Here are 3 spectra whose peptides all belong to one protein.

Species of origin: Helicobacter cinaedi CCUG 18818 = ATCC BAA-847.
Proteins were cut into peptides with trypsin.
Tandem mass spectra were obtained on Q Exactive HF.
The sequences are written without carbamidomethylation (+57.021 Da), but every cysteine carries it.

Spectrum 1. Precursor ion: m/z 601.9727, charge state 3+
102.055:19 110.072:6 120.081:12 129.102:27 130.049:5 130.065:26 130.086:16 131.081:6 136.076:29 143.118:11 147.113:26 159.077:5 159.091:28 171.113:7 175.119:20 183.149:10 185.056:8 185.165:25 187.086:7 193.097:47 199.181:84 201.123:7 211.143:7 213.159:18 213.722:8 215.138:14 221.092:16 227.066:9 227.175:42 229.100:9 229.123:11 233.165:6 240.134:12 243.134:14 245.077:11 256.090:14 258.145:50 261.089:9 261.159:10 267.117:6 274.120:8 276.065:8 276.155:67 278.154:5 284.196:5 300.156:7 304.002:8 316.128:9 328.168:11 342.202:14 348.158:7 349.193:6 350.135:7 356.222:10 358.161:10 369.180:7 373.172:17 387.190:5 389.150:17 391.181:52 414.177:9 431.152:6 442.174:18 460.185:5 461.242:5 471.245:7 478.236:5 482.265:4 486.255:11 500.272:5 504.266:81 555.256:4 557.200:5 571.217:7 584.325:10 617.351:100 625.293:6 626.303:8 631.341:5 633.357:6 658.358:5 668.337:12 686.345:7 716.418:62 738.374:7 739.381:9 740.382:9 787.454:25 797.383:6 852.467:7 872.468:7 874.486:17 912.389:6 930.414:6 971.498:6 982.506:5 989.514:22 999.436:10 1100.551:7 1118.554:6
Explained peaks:
- y(1), 147.113
- y(2), 276.155
- y(3), 391.181
- y(4), 504.266
- y(5), 617.351
- y(6), 716.418
- y(7), 787.454
- y(8), 874.486
- y(9), 989.514
- y(10), 1118.554
- b(2), 227.175
- b(5), 500.272
- b(6), 686.345
- b(8), 930.414
- y(1)-H2O, 129.102
- y(1)-NH3, 130.086
- y(2)-H2O, 258.145
- y(3)-H2O, 373.172
- y(4)-H2O, 486.255
- y(9)-H2O, 971.498
- y(10)-H2O, 1100.551
- b(5)-H2O, 482.265
- b(6)-H2O, 668.337
- b(7)-H2O, 797.383
- b(9)-H2O, 999.436
- a(2), 199.181
- a(6), 658.358
- SA-CO internal, 131.081
- AV-CO internal, 143.118
- SA internal, 159.077
- AV internal, 171.113
- VI-CO internal, 185.165
- VI internal, 213.159
- LE-CO internal, 215.138
- ED-H2O internal, 227.066
- LE internal, 243.134
- ED internal, 245.077
- SW internal, 274.120
- AVI internal, 284.196
- LEG internal, 300.156
- WE internal, 316.128
- ILD internal, 342.202
- LDE internal, 358.161
- LEGS internal, 387.190
- WED internal, 431.152
- EGSW internal, 460.185
- ILDE internal, 471.245
- imm(E), 102.055
- imm(W), 159.091
Assignment: LLEGSWEDSAVILDEK
How sure: 99%

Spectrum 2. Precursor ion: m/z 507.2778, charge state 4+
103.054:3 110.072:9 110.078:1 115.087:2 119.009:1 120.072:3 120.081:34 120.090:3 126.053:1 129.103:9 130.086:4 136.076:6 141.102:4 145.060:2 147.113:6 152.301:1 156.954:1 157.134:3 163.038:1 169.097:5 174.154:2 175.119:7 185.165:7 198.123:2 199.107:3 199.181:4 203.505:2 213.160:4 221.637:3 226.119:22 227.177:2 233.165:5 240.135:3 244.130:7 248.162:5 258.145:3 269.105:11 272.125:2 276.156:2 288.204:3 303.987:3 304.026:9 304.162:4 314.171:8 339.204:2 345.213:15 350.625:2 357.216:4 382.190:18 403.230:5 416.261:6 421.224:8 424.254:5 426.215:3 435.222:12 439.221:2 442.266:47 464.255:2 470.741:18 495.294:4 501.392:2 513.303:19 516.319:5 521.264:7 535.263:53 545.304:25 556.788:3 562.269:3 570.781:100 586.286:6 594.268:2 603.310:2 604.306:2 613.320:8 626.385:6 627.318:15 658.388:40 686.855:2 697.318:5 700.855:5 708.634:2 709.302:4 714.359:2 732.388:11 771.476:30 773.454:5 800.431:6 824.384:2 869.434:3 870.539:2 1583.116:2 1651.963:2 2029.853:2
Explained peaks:
- y(1), 147.113
- y(2), 248.162
- y(3), 345.213
- y(4), 442.266
- y(4)^2+, 221.637
- y(5), 513.303
- y(6), 626.385
- y(7), 773.454
- b(7), 732.388
- b(8), 869.434
- b(8)^2+, 435.222
- b(9)^2+, 470.741
- b(10)^2+, 535.263
- b(11)^2+, 570.781
- b(12)^2+, 627.318
- b(13)^2+, 700.855
- y(1)-H2O, 129.103
- y(1)-NH3, 130.086
- y(4)-H2O, 424.254
- y(5)-H2O, 495.294
- b(6)-H2O, 613.320
- b(7)-H2O, 714.359
- b(8)-H2O^2+, 426.215
- b(11)-NH3^2+, 562.269
- AP-CO internal, 141.102
- AP internal, 169.097
- PT internal, 199.107
- AAT-H2O internal, 226.119
- AAT internal, 244.130
- AEA internal, 272.125
- EAI internal, 314.171
- imm(H), 110.072
- imm(F), 120.081
Assignment: GRQFAATHAEAIFIAPPTK
How sure: 99%

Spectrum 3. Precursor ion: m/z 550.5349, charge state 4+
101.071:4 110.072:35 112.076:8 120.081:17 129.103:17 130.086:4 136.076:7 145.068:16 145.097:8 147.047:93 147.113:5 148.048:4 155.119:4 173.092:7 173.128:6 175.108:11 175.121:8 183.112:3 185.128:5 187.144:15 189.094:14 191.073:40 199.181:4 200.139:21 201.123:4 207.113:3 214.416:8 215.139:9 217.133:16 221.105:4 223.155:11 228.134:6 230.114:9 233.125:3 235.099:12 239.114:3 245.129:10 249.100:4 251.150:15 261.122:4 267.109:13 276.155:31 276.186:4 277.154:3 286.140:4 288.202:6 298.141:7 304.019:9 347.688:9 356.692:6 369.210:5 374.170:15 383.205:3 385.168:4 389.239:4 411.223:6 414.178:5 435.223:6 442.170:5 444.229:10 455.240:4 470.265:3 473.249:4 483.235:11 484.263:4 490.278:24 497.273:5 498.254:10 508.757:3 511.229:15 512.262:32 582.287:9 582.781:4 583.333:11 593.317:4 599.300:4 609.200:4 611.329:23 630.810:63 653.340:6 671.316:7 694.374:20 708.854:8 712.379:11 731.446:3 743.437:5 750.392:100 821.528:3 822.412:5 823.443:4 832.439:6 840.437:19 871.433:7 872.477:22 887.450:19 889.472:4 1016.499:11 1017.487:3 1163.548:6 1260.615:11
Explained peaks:
- y(1), 175.121
- y(4), 490.278
- y(5), 653.340
- y(6), 750.392
- y(7), 887.450
- y(7)^2+, 444.229
- y(8), 1016.499
- y(8)^2+, 508.757
- y(9)^2+, 582.287
- y(10), 1260.615
- y(10)^2+, 630.810
- y(12)^2+, 708.854
- b(2), 251.150
- b(4), 455.240
- b(5), 512.262
- b(6), 611.329
- b(7), 712.379
- b(7)^2+, 356.692
- b(9), 840.437
- y(4)-NH3, 473.249
- b(6)-H2O, 593.317
- b(7)-H2O, 694.374
- b(7)-H2O^2+, 347.688
- b(8)-H2O^2+, 383.205
- a(2), 223.155
- a(5), 484.263
- a(6), 583.333
- TA-CO internal, 145.097
- TA internal, 173.092
- VT-CO internal, 173.128
- VT-H2O internal, 183.112
- VT internal, 201.123
- PF-CO internal, 217.133
- AGV internal, 228.134
- TAG internal, 230.114
- EH-CO internal, 239.114
- PF internal, 245.129
- EH-H2O internal, 249.100
- PY internal, 261.122
- EH internal, 267.109
- PFE internal, 374.170
- FEH internal, 414.178
- PFEH internal, 511.229
- imm(H), 110.072
- imm(F), 120.081
- imm(Y), 136.076
Assignment: HIGFGVTAGVPFEHPYPFAR
How sure: 99%

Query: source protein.
Monooxygenase (HCBAA847_2291, A0AAI8QHA4).

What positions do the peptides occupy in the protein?
HIGFGVTAGVPFEHPYPFAR (100-119), LLEGSWEDSAVILDEK (172-187), GRQFAATHAEAIFIAPPTK (234-252).

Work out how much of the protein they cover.
They cover 11% of the protein, 55 of its 482 residues.